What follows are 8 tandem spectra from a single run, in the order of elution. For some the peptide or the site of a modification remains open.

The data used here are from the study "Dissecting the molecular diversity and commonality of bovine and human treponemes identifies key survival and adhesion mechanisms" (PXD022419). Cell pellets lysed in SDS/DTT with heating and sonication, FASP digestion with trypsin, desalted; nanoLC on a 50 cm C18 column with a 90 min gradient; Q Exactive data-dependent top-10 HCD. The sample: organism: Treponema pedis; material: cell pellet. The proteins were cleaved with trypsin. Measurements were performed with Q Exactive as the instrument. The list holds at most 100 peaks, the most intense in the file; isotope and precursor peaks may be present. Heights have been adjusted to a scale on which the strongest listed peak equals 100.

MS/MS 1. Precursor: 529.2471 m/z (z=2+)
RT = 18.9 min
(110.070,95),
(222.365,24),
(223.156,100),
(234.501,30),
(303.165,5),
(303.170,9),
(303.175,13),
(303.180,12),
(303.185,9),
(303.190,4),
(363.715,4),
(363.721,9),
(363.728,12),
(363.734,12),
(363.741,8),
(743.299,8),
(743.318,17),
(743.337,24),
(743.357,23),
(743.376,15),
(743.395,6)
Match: no reliable match

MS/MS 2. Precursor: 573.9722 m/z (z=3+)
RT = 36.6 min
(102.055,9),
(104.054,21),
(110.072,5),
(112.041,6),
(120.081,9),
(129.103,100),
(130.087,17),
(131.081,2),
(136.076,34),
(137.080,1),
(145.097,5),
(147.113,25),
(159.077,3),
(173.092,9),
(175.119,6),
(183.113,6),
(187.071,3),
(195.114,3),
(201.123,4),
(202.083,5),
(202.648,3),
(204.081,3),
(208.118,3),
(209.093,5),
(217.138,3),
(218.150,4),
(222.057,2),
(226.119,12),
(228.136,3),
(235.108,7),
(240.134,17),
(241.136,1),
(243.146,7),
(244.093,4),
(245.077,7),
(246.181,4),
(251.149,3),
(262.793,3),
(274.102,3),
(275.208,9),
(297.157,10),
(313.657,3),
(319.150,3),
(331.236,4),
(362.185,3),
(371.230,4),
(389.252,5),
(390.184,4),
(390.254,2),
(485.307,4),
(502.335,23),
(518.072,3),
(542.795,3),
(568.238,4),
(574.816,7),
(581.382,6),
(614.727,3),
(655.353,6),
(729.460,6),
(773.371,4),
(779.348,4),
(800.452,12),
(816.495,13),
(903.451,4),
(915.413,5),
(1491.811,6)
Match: EKLSADEMSNILNKK, probability 99%
Matched intensity: 50%
Residues whose order the peaks leave open: E1-L3, S4-E7, N10-I11
Assignments: a1 102.055 | Imm-M 104.054 | y1-H2O 129.103 | y1-NH3 130.087 | y1 147.113 | b2-H2O 240.134 | b2-H2O iso1 241.136 | int(SAD) 274.102 | y2 275.208 | b3 371.230 | y3 389.252 | y3 iso1 390.254 | y4-NH3 485.307 | y4 502.335 | y6 729.460 | b7 773.371 | y7 816.495

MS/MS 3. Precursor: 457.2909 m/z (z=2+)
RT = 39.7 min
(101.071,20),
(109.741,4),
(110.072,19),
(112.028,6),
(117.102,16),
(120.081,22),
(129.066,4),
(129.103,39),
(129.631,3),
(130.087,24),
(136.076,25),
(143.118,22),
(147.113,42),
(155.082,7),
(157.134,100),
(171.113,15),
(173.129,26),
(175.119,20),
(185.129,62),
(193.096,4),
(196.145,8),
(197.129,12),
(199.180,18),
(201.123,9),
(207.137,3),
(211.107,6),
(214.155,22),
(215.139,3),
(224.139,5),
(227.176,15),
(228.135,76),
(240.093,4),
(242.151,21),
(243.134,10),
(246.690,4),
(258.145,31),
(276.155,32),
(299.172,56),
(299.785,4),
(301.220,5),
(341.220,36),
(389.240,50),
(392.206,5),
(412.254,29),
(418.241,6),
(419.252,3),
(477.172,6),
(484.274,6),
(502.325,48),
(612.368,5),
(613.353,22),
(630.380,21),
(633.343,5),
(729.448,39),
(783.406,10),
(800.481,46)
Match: LAVQILEK, probability 99%
Matched intensity: 78%
Residues whose order the peaks leave open: none
Assignments: Imm-Q 101.071 | y1-H2O 129.103 | y1-NH3 130.087 | int(AV-CO) 143.118 | y1 147.113 | a2 157.134 | int(AV) 171.113 | b2 185.129 | int(IL-CO) 199.180 | int(QI-CO) 214.155 | int(LE-CO) 215.139 | int(IL) 227.176 | int(VQ) 228.135 | int(QI) 242.151 | int(LE) 243.134 | y2-H2O 258.145 | y2 276.155 | int(AVQ) 299.172 | int(VQI) 341.220 | y3 389.240 | b4 412.254 | int(QILE) 484.274 | y4 502.325 | y5-H2O 612.368 | y5-NH3 613.353 | y5 630.380 | y6 729.448 | y7 800.481

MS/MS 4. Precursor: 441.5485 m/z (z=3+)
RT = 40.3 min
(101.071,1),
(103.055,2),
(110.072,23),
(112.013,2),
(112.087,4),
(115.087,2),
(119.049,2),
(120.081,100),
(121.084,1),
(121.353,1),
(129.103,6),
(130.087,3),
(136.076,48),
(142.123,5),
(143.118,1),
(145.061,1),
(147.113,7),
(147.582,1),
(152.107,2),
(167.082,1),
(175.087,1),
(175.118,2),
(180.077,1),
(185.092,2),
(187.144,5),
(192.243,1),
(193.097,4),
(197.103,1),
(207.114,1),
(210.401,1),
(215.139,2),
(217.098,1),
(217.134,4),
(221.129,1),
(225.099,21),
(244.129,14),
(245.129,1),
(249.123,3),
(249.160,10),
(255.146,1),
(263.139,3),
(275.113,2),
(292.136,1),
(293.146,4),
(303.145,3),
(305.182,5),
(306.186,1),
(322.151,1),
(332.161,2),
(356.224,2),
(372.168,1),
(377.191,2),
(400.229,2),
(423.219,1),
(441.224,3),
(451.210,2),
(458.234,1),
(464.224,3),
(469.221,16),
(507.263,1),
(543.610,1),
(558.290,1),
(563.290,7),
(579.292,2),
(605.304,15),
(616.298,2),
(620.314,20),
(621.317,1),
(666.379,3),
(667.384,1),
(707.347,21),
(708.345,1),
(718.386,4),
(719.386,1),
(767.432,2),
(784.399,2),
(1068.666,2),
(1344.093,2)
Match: unassigned

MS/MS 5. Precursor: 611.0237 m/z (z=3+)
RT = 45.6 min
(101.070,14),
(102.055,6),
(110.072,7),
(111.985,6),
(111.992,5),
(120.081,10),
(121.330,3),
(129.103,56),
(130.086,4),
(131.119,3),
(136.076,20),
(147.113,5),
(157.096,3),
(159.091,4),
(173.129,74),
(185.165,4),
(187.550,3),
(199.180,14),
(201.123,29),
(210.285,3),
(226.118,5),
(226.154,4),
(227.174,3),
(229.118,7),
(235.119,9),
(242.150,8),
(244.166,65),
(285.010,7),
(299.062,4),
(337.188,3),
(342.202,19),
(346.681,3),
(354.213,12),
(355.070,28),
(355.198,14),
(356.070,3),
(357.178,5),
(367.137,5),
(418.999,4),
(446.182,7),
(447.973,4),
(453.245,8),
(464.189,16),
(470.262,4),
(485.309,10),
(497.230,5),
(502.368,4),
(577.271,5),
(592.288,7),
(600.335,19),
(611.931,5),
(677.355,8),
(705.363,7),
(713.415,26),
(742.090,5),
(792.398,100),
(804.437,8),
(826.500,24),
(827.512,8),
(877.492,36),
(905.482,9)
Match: not identified
Some peaks fit a peptide that may have been co-isolated: TVKPHGGDIVLLDIQPK, charge 3, m/z 610.69; its peaks: y1 147.113 | b2 201.123 | y2 244.166 | y4 485.309 | y5 600.335 | y6 713.415 | b8 792.398 | y7 826.500 | b9 905.482

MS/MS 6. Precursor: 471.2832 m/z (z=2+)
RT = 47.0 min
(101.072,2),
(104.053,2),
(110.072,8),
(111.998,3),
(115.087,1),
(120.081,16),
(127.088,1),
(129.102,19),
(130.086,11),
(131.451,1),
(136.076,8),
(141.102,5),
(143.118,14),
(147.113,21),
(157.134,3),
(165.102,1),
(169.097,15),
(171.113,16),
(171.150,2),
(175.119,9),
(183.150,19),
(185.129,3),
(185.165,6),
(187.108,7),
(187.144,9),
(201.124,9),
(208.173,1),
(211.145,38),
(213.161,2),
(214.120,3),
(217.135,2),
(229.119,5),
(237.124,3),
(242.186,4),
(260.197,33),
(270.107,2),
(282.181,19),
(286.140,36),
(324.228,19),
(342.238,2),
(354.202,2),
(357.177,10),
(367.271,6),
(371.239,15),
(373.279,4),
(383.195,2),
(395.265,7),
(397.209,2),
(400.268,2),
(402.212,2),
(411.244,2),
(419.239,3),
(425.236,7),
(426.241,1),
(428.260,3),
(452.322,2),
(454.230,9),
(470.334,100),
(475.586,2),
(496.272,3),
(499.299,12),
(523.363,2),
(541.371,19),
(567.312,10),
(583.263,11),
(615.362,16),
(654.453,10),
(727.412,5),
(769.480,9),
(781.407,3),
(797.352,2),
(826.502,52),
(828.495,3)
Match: unknown

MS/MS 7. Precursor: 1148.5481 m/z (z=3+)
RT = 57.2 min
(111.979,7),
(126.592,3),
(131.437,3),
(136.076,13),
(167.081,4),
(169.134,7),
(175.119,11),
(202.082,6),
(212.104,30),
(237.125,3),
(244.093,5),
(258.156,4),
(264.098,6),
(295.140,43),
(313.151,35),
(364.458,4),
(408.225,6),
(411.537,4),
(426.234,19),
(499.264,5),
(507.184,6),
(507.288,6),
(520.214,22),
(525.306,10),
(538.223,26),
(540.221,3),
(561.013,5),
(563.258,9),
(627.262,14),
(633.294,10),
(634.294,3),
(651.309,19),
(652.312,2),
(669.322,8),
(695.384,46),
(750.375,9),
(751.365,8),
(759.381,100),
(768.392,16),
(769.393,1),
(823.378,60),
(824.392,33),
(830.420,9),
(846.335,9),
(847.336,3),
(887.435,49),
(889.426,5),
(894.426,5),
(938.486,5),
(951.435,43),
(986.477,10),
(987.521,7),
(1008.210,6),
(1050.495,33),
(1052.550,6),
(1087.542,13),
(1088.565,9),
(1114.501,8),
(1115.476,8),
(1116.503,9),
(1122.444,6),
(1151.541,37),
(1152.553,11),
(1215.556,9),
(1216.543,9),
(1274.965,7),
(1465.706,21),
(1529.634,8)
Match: ENPNTIVVAGGDNYQGTAISNLTYGAPVSAM(+15.99)M(+15.99)R, probability 90%
Matched intensity: 50%
Residues whose order the peaks leave open: E1-N2, P3-I6, V8-A9, D12-L22, P27-V28, A30-M32
Assignments: Imm-Y 136.076 | y1 175.119 | b2 244.093 | y2-CH4SO 258.156 | a3 313.151 | int(PNTI) 426.234 | int(PNTIV) 525.306 | b5-H2O 538.223 | y4 540.221 | y5-CH4SO 563.258 | y5 627.262 | b6-H2O 651.309 | b6-H2O iso1 652.312 | b6 669.322 | b7-H2O 750.375 | b7-NH3 751.365 | y7-CH4SO 759.381 | b7 768.392 | b7 iso1 769.393 | y7 823.378 | y8-CH4SO 830.420 | y8 894.426 | b9 938.486 | y9 951.435 | b11 1052.550 | y10 1114.501 | y11 1215.556 | y23-NH3^2 1216.543 | y14-CH4SO 1465.706

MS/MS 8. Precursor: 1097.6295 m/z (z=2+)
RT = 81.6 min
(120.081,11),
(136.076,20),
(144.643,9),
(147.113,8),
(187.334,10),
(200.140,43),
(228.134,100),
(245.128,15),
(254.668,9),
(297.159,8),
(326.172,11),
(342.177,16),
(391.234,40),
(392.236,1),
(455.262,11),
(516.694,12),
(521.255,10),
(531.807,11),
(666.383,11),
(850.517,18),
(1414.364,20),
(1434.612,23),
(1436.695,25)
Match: NLNIESIAALNPDLILVPFK, probability 80%
Assignments: Imm-F 120.081 | y1 147.113 | a2 200.140 | b2 228.134 | int(PF) 245.128 | int(PDL) 326.172 | b3 342.177 | y3 391.234 | y3 iso1 392.236 | b4 455.262